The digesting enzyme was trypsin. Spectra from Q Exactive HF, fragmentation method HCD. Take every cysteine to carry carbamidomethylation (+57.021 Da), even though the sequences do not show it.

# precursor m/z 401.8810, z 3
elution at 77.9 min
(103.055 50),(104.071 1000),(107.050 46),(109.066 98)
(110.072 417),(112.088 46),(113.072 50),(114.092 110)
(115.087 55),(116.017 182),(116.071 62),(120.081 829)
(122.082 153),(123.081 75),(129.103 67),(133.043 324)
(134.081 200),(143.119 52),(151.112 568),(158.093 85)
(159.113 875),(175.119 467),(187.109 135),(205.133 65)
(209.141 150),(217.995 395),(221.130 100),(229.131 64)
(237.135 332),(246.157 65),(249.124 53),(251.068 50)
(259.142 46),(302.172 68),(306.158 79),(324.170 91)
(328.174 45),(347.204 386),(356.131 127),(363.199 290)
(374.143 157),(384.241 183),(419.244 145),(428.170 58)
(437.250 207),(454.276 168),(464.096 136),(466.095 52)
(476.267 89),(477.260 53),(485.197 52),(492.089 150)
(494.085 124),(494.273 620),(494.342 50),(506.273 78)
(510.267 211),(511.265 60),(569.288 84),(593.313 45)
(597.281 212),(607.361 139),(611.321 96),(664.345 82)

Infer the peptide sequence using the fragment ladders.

The precursor sits at m/z 401.8810 with charge 3+, so the neutral mass is 1202.621 Da.

y ions in order from the C-terminus, measured from water plus a proton (19.018):
y1 175.119: +156.101 = R
y2 246.157: +71.038 = A
y3 347.204: +101.047 = T
y4 494.273: +147.069 = F
y5 607.361: +113.088 = L/I
From: last y ion; to: whole peptide (MH+); difference: 596.27 = a stretch that the mass alone does not identify

b series, N-terminal residue first, counted from a proton (1.007):
b2 237.135: +236.128 = maybe H + V; order not shown
b3 324.170: +87.035 = S
b4 437.250: +113.080 = L/I
b5 597.281: +160.031 = C(+57.02)

What the steps support is <236.128>SLCLFTAR; they leave the rest open. Leu and Ile weigh the same, so both are written L.

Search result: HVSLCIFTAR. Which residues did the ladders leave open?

236.128 = HV (calculated 236.127)
The whole peptide comes to 1202.623 Da, against 1202.621 measured.

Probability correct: 0.99
What each peak is:
| m/z | ion |
|---|---|
| 110.07 | imm. H |
| 112.09 | imm. R-NH3 |
| 120.08 | imm. F |
| 133.04 | imm. C(cam) |
| 158.09 | y1-NH3 |
| 175.12 | y1 |
| 209.14 | a2 |
| 229.13 | y2-NH3 |
| 237.14 | b2 |
| 246.16 | y2 |
| 306.16 | b3-H2O |
| 324.17 | b3 |
| 347.20 | y3 |
| 419.24 | b4-H2O |
| 437.25 | b4 |
| 476.27 | y4-H2O |
| 494.27 | y4 |
| 569.29 | a5 |
| 597.28 | b5 |
| 607.36 | y5 |